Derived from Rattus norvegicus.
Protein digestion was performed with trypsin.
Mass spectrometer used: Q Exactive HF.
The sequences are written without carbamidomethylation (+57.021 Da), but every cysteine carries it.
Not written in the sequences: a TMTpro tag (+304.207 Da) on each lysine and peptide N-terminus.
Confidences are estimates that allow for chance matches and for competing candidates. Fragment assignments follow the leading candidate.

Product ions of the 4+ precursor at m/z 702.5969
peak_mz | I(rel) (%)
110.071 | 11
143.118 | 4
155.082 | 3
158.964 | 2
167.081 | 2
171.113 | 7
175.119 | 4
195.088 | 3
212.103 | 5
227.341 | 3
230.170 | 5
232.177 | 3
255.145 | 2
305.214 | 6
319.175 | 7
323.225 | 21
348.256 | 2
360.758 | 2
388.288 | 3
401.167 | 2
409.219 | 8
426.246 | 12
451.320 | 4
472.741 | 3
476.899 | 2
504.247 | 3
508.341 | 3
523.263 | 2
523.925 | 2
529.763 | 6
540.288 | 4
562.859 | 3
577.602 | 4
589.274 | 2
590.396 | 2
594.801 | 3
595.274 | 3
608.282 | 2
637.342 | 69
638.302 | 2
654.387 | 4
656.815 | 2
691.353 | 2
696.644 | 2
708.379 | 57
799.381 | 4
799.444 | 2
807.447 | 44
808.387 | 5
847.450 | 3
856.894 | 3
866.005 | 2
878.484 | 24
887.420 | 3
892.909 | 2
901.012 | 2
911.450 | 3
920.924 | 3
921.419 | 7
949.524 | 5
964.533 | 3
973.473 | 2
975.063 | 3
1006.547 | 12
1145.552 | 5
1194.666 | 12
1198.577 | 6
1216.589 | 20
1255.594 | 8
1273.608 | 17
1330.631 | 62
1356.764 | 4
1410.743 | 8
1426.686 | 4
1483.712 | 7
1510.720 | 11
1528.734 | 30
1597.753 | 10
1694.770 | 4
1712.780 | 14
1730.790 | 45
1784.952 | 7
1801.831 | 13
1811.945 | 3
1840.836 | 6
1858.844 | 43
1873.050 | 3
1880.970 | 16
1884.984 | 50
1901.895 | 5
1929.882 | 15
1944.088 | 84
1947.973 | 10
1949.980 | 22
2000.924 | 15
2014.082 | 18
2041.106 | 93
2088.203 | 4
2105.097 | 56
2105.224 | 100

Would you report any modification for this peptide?
No reportable modification.

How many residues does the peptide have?
Length: 28 residues.

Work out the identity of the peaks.
y6+: 637.342
b12+: 1330.631
y7+: 708.379
b16+: 1730.790
y8+: 807.447
b18+: 1858.844
b14+: 1528.734
y9+: 878.484
b10+: 1216.589
b11+: 1273.608
b19+: 1929.882
b20+: 2000.924
b16-H2O+: 1712.780
b17+: 1801.831
y4+: 426.246
y11+: 1006.547
b14-H2O+: 1510.720
imm. H: 110.071
b15-H2O+: 1597.753
y4-NH3+: 409.219
b11-H2O+: 1255.594
b18-NH3++: 921.419
y6++: 319.175
int. AV: 171.113
b8++: 529.763
b10-H2O+: 1198.577
b18-H2O+: 1840.836
cleaved tag: 305.214
b15++: 808.387
b9+: 1145.552
int. PN: 212.103
a19+: 1901.895
y10+: 949.524
b15-H2O++: 799.381
y5+: 540.288
int. AV-CO: 143.118
y1+: 175.119
b18-H2O++: 920.924
b16-H2O++: 856.894
b7++: 472.741
int. GP: 155.082
b17-NH3++: 892.909
int. PTSD: 401.167
y7-NH3+: 691.353
y5-NH3+: 523.263
y2-NH3+: 255.145
b12-H2O++: 656.815

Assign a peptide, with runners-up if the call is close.
HGEASSANSAGGPTSDAGAAVAPNPGPR
Probability: 99%